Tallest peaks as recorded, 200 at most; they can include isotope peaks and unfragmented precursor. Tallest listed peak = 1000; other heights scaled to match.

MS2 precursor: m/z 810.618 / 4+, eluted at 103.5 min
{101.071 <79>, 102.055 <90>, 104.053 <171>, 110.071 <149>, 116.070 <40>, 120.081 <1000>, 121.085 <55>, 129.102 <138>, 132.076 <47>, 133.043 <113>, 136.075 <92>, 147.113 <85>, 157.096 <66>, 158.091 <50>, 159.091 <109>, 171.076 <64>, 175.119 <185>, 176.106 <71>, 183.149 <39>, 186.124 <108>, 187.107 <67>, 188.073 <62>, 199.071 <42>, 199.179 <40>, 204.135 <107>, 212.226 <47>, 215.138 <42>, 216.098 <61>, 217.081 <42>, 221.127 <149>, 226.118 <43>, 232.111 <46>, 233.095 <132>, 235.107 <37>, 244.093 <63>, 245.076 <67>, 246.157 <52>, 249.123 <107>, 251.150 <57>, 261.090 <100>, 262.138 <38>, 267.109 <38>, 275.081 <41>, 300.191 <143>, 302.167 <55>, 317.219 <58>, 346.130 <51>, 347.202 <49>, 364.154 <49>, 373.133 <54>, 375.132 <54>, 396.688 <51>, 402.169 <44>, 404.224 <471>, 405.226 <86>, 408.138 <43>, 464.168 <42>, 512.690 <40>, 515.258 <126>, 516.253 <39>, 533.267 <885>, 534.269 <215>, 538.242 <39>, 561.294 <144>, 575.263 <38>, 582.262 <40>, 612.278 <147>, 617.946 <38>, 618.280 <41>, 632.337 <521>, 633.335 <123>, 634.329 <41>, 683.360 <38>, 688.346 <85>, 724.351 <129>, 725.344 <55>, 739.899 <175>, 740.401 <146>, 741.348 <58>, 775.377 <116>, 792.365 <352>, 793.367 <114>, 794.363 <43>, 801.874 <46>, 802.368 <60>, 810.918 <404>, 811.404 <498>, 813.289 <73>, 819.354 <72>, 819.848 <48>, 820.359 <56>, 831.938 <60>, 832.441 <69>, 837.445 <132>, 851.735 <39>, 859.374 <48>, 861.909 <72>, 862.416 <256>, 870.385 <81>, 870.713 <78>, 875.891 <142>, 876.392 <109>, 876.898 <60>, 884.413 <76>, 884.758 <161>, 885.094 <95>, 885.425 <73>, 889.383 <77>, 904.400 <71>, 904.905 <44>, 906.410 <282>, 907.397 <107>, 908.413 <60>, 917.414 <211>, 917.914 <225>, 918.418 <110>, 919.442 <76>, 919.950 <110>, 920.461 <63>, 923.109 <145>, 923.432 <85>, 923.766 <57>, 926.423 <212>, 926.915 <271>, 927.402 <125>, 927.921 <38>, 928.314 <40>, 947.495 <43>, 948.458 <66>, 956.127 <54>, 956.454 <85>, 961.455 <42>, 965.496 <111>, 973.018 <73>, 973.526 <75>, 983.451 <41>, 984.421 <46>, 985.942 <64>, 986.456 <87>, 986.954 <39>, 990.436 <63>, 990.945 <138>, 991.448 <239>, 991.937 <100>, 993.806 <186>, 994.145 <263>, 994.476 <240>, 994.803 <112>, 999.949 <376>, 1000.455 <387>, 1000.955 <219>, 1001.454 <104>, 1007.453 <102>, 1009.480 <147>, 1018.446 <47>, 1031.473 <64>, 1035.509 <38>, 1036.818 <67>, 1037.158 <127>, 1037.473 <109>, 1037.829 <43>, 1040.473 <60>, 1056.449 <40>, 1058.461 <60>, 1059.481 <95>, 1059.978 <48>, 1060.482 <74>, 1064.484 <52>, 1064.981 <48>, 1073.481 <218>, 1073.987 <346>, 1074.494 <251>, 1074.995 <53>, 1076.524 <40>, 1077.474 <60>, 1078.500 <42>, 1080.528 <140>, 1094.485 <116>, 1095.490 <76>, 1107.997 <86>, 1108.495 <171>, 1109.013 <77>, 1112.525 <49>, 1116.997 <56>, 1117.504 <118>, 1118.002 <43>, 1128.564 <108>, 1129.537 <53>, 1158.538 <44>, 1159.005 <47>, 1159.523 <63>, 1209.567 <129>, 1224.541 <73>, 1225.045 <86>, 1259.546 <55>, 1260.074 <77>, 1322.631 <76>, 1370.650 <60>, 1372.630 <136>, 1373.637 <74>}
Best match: SPDC(+57.02)THDNPLETRNITFFSTNC(+57.02)VEGTAR 0.90
Mods: carbamidomethylation on C4 and carbamidomethylation on C22 | Cleavages seen: 17 of 27 | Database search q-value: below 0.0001 | Protein: Sodium/potassium-transporting ATPase subunit alpha-3 (Atp1a3, Q6PIC6) | Protein positions: 218-245 | Observed mass: 3238.443 Da | Residues the ladder does not order: S1-D7, L10-N14
Peak annotations: 175.119 -> y_1 +R, 246.157 -> y_2 +A, 347.202 -> y_3 +T, 404.224 -> y_4 +G, 533.267 -> y_5 +E, 632.337 -> y_6 +V, 792.365 -> y_7 +C(+57.02), 396.688 -> y_7²⁺, 906.410 -> y_8 +N, 1007.453 -> y_9 +T, 1094.485 -> y_10 +S, 801.874 -> y_14²⁺, 813.289 -> b_7, 464.168 -> b_8²⁺ +N, 512.690 -> b_9²⁺ +P, 819.354 -> b_14²⁺, 875.891 -> b_15²⁺ +I, 926.423 -> b_16²⁺ +T, 617.946 -> b_16³⁺, 999.949 -> b_17²⁺ +F, 1073.481 -> b_18²⁺ +F, 1116.997 -> b_19²⁺ +S, 1224.541 -> b_21²⁺ +TN, 158.091 -> y_1-NH3, 515.258 -> y_5-H2O, 889.383 -> y_8-NH3, 990.436 -> y_9-NH3, 1077.474 -> y_10-NH3, 612.278 -> y_11-H2O²⁺, 917.414 -> b_16-H2O²⁺, 990.945 -> b_17-H2O²⁺, 991.448 -> b_17-NH3²⁺, 1064.484 -> b_18-H2O²⁺, 1107.997 -> b_19-H2O²⁺, 1108.495 -> b_19-NH3²⁺, 1159.005 -> b_20-NH3²⁺, 157.096 -> a_2, 215.138 -> int. IT, 216.098 -> int. TN, 221.127 -> int. TF-CO, 235.107 -> int. FS, 249.123 -> int. TF, 275.081 -> int. NC(+57.02), 102.055 -> Imm-E, 110.071 -> Imm-H, 120.081 -> Imm-F, 133.043 -> Imm-C(cam), 121.085 -> Imm-F iso1, 405.226 -> y_4 iso1, 534.269 -> y_5 iso1, 618.280 -> b_16³⁺ iso1, 633.335 -> y_6 iso1, 793.367 -> y_7 iso1, 819.848 -> b_14²⁺ iso1, 876.392 -> b_15²⁺ iso1, 876.898 -> b_15²⁺ iso2, 917.914 -> b_16-H2O²⁺ iso1, 918.418 -> b_16-H2O²⁺ iso2, 1000.455 -> b_17²⁺ iso1, 1000.955 -> b_17²⁺ iso2, 1001.454 -> b_17²⁺ iso3, 1064.981 -> b_18-H2O²⁺ iso1, 1073.987 -> b_18²⁺ iso1, 1074.494 -> b_18²⁺ iso2, 1074.995 -> b_18²⁺ iso3, 1095.490 -> y_10 iso1, 1117.504 -> b_19²⁺ iso1, 1118.002 -> b_19²⁺ iso2, 1225.045 -> b_21²⁺ iso1

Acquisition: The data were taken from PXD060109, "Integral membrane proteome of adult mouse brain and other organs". Species: Mus musculus. enzyme=trypsin.